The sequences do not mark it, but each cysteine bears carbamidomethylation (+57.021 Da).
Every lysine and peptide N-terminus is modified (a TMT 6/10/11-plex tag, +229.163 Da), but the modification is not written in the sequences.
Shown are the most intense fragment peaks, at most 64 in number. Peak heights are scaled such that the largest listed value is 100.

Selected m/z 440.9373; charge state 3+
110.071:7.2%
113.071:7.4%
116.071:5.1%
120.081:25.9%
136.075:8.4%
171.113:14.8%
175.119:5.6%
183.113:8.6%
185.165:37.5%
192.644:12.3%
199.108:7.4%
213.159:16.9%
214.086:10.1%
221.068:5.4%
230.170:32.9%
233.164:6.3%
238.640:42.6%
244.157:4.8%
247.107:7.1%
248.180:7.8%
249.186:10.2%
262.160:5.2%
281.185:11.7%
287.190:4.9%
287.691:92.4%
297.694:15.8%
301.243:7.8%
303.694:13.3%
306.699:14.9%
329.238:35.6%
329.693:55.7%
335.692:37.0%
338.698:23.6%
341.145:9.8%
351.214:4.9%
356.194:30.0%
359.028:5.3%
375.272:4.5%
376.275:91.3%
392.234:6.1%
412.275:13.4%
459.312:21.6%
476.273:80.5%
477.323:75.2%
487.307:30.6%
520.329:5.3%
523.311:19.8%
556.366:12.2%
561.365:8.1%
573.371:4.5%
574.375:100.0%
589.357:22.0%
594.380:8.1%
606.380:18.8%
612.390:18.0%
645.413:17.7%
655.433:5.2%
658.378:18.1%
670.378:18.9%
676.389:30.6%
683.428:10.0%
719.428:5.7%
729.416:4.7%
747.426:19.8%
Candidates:
  VM[Oxidation]ISAPTK | 99%
PTMs: oxidation on M2
Formula: C53[13C]8H107N11[15N]2O16S
Precursor mass error: +0.9 ppm
Backbone bonds with an ion: 7 of 7
Protein: Glyceraldehyde-3-phosphate dehydrogenase (gap, A0A6P1ZG86)
Location: 117-124
Marked peaks: 171.113 [internal PT-CO], 199.108 [internal PT], 230.170 [tag ion], 287.691 [y3++], 301.243 [a1], 329.238 [b1], 376.275 [y1], 412.275 [b2-CH4SO], 459.312 [y2-H2O], 476.273 [b2], 477.323 [y2], 556.366 [y3-H2O], 561.365 [a3], 574.375 [y3], 589.357 [b3], 612.390 [b4-CH4SO], 645.413 [y4], 658.378 [b4-H2O], 676.389 [b4], 683.428 [b5-CH4SO], 719.428 [a5], 729.416 [b5-H2O], 747.426 [b5]

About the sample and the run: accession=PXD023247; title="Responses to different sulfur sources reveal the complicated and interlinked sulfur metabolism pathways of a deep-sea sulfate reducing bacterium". Sampled organism(s): Oceanidesulfovibrio marinus. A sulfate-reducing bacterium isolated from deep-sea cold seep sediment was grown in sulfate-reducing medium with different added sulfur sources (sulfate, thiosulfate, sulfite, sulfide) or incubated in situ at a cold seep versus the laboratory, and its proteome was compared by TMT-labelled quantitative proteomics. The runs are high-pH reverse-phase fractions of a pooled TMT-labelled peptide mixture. Sample details: run type: fraction series; strain: CS1; material: cells. Digestion was done with trypsin. MS2 spectra: HCD, acquired on Q Exactive Plus.